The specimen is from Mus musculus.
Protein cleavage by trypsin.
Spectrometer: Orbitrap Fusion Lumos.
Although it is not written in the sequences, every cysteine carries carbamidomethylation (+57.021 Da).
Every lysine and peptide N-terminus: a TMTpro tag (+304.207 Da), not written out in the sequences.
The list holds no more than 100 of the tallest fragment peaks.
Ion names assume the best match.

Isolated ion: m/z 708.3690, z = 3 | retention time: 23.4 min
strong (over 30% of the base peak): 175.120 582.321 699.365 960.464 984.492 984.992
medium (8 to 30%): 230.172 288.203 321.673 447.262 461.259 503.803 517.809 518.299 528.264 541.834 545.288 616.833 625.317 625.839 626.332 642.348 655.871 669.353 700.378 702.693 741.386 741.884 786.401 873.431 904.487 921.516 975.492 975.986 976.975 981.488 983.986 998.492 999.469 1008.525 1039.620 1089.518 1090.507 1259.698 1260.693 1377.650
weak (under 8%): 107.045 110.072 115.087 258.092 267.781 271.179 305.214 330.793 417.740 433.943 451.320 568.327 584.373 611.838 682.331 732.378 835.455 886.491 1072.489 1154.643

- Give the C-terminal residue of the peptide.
  R = arginine.

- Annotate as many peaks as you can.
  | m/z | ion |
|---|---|
| 175.120 | y1 |
| 258.092 | PC internal |
| 271.179 | y2-NH3 |
| 288.203 | y2 |
| 305.214 | tag ion |
| 321.673 | y5²⁺ |
| 417.740 | b5²⁺ |
| 461.259 | b6²⁺ |
| 517.809 | b7²⁺ |
| 528.264 | y4-NH3 |
| 545.288 | y4 |
| 582.321 | b8²⁺ |
| 616.833 | b9-H2O²⁺ |
| 625.317 | y5-NH3 |
| 625.839 | b9²⁺ |
| 642.348 | y5 |
| 669.353 | b10²⁺ |
| 682.331 | y6-NH3 |
| 699.365 | y6 |
| 702.693 | precursor-NH3³⁺ |
| 732.378 | b12-H2O²⁺ |
| 741.386 | b12²⁺ |
| 741.884 | b12²⁺ iso1 |
| 786.401 | y7 |
| 873.431 | y8 |
| 904.487 | b6-NH3 |
| 921.516 | b6 |
| 960.464 | y9 |
| 1072.489 | y10-NH3 |
| 1089.518 | y10 |

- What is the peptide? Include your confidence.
  #1 RASQSSLESSSGPPCIR (secure)

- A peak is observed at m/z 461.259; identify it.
  m/z 461.259 corresponds to b6²⁺, i.e. the first 6 residues (RASQSS), charge 2+.

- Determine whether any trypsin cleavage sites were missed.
  1 altogether: after R1.

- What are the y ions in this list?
  y1, y2, y4, y5, y6, y7, y8, y9 and y10.

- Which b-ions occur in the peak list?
  b5, b6, b7, b8, b9, b10 and b12.